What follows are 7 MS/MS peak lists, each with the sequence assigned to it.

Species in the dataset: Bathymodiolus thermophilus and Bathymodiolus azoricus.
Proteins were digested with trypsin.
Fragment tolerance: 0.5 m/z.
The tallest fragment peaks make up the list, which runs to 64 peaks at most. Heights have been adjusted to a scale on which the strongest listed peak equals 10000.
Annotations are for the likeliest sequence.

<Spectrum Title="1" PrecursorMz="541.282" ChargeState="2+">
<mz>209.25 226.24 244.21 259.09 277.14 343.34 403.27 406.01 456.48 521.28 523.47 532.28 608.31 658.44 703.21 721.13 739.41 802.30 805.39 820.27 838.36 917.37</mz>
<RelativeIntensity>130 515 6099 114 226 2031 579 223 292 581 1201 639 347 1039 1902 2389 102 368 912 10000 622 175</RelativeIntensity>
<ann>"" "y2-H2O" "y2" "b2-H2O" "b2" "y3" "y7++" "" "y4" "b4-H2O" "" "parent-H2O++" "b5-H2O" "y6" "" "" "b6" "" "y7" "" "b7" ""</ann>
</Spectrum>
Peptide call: EFFDSIVPK - confident
Theoretical neutral mass: 1080.5492 Da

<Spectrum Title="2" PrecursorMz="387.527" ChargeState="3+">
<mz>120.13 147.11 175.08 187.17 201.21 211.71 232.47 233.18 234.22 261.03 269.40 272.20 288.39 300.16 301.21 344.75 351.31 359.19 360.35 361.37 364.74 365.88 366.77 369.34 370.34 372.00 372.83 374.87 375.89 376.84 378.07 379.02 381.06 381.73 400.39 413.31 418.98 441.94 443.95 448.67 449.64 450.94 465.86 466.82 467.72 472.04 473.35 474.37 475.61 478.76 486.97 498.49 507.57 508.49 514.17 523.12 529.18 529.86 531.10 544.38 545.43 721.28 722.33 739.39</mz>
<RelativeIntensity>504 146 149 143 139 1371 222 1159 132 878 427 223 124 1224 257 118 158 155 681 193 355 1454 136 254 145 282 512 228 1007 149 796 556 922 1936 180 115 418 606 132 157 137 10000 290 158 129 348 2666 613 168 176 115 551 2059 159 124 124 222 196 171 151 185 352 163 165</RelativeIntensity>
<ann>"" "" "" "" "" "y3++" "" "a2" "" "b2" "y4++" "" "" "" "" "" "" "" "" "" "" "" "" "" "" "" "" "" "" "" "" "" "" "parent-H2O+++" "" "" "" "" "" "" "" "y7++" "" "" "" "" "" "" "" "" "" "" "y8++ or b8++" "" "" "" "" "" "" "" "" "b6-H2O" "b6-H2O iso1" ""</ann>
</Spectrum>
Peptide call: FLTM(ox)DDFKK - fairly confident
Theoretical neutral mass: 1159.5583 Da

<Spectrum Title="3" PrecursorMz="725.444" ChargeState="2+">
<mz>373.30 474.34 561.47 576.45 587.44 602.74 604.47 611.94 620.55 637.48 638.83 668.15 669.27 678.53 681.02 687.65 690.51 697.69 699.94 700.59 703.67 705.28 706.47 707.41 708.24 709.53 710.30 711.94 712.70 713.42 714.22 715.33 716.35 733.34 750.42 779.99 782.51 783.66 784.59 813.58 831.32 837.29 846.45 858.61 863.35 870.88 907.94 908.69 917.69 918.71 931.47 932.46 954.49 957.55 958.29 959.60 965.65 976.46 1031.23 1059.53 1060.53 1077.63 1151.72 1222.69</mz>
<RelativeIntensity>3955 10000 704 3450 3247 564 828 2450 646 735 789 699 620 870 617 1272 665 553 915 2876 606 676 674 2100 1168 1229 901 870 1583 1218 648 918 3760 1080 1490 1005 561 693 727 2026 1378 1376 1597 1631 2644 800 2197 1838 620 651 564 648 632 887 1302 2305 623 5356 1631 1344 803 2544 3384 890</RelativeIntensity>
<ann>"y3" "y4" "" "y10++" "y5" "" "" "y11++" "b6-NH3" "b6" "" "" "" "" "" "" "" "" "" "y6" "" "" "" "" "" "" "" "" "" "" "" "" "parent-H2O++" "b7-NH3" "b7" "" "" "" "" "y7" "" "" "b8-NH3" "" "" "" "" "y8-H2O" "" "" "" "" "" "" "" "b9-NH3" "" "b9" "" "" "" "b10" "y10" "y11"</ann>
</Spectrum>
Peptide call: LNAPQLLILTPTR - confident
Theoretical neutral mass: 1448.8715 Da

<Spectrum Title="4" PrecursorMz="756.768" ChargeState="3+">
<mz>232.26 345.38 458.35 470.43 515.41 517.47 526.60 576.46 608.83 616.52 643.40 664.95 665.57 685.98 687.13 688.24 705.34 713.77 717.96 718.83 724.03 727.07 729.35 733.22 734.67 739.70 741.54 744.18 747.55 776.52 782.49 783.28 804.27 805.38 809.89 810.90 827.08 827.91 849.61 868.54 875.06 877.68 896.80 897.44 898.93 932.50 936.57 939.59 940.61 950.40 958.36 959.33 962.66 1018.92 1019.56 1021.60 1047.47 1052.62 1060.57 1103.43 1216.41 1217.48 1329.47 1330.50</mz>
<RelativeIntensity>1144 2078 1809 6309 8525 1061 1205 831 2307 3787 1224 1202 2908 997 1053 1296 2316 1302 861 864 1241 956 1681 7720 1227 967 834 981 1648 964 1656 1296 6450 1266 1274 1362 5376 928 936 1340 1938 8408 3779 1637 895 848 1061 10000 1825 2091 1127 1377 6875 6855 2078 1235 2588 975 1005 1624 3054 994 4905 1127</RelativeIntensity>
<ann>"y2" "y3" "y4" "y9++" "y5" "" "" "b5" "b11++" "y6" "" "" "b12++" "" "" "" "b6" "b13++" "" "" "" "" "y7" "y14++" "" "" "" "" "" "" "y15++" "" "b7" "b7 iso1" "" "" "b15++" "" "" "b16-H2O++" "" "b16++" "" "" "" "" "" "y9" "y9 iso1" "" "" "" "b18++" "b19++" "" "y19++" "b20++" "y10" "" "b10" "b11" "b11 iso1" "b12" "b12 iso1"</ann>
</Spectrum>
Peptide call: IIDFSEVPSDILPLITGLIGR - confident
Theoretical neutral mass: 2267.2777 Da

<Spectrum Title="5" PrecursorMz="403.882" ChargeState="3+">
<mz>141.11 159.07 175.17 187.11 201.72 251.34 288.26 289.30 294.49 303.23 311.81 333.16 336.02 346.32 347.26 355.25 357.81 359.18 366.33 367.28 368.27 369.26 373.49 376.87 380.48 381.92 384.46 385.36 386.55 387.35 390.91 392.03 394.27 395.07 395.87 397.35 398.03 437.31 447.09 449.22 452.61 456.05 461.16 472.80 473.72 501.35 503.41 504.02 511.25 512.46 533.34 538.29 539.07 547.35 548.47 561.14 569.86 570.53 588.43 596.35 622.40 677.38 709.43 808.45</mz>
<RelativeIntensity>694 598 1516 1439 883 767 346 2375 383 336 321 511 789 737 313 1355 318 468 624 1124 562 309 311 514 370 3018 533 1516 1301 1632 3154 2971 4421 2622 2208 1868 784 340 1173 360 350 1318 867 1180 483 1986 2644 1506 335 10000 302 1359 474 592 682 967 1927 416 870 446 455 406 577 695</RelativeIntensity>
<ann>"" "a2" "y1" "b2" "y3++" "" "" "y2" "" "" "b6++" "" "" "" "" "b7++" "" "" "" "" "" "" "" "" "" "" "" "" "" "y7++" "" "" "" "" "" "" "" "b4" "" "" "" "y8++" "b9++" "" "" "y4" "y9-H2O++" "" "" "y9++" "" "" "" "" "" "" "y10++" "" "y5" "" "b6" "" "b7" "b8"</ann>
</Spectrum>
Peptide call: ADIHQGSVLNR - confident
Theoretical neutral mass: 1208.6262 Da

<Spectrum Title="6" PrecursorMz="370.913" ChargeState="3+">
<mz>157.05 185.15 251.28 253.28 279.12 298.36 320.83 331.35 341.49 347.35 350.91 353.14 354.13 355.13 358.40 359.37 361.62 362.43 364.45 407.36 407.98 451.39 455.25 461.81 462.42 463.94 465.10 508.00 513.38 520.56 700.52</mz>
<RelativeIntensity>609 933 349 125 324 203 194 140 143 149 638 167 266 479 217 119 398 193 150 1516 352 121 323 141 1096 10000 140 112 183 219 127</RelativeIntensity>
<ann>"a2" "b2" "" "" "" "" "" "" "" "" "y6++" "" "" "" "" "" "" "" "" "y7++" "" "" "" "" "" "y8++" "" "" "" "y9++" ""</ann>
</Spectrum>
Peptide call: ALLLSPQIKK - fairly confident
Theoretical neutral mass: 1109.7172 Da

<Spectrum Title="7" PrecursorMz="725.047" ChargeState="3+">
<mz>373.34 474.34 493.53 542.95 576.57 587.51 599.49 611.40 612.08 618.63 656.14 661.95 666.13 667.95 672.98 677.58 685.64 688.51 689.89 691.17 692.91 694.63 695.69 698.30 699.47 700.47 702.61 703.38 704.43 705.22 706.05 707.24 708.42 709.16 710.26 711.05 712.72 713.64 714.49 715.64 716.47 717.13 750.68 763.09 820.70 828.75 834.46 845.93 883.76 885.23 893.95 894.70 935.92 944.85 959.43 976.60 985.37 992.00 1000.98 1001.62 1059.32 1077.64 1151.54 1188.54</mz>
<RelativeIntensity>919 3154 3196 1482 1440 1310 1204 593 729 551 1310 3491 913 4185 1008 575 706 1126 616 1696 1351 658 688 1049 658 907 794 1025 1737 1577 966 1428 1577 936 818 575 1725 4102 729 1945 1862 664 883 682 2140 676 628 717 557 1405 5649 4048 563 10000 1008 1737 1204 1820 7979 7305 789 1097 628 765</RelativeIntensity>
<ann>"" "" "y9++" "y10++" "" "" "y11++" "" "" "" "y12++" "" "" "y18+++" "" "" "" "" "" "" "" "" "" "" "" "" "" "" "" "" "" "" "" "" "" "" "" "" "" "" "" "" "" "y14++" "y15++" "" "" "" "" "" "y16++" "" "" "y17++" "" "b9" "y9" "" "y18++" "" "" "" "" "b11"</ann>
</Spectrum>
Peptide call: TALTFDDVLLVPAHSTTM(ox)PK - confident
Theoretical neutral mass: 2172.1137 Da